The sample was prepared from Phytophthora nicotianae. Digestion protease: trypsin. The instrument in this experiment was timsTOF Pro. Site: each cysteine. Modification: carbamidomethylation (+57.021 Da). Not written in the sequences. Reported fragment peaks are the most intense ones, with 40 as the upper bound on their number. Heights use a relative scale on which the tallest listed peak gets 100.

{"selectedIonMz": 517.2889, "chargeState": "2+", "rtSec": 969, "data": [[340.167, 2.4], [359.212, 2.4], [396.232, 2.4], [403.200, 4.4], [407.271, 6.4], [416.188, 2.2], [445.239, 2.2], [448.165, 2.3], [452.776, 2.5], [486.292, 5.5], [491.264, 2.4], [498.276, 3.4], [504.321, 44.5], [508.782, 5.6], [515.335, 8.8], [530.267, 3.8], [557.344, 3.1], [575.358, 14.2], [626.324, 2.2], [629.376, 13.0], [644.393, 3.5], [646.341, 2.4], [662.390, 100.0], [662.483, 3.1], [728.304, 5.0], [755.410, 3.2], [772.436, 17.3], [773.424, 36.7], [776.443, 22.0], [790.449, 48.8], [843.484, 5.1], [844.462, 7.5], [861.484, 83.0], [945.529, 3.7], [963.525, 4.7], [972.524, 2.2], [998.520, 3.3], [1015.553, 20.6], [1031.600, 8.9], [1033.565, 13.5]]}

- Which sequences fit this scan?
  ATAQSAPFLK (99%)

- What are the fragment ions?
  662.390 = y6, 861.484 = y8, 790.449 = y7, 504.321 = y4, 773.424 = y7-17, 772.436 = y7-18, 575.358 = y5, 844.462 = y8-17, 407.271 = y3, 508.782 = prec-17(2+), 843.484 = y8-18, 403.200 = int(SAPF)